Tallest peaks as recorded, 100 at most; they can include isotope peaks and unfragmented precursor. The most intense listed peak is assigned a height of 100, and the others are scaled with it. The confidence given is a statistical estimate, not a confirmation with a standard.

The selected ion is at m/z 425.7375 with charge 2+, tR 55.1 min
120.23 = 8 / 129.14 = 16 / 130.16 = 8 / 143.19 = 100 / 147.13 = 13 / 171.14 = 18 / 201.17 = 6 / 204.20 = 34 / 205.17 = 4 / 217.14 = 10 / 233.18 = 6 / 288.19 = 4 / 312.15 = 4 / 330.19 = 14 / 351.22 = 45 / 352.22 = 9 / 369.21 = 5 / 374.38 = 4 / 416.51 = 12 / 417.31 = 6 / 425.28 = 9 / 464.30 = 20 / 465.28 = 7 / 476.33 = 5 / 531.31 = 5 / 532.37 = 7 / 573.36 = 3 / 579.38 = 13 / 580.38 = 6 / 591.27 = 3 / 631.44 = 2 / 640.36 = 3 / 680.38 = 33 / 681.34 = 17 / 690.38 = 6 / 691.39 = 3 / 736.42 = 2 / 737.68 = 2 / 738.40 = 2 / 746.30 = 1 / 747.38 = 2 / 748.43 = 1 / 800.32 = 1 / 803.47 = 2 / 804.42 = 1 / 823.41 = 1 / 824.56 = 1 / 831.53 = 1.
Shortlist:
1. GLTDIFGK	0.99
Formula: C39H63N9O12; Calculated monoisotopic mass: 849.4596 Da; Precursor error: +1.0 ppm; Bond coverage: 6 of 7; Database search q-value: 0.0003; Measured neutral mass: 849.460 Da; Order not shown by the fragments: G1-L2
Fragment ions: y1 = 147.13 | y2 = 204.20 | y3 = 351.22 | y4 = 464.30 | y5 = 579.38 | y6 = 680.38 | b2 = 171.14 | y1-H2O = 129.14 | b4-H2O = 369.21 | a2 = 143.19 | prec-H2O++ = 416.51 | imm(F) = 120.23 | y3 isotope = 352.22 | y4 isotope = 465.28 | y5 isotope = 580.38 | y6 isotope = 681.34

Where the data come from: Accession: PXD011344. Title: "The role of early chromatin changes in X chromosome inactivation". The sample comes from Mus musculus. The sample: strain: TX1072 female embryonic stem cell line or derived clone; material: embryonic stem cell nuclear extract; extract: anti-FLAG immunoprecipitation, on-bead digest. The peptides come from proteins digested with trypsin. Fragmentation: HCD; instrument: Orbitrap Fusion. Low-resolution MS/MS; allow 0.5 m/z on fragment masses.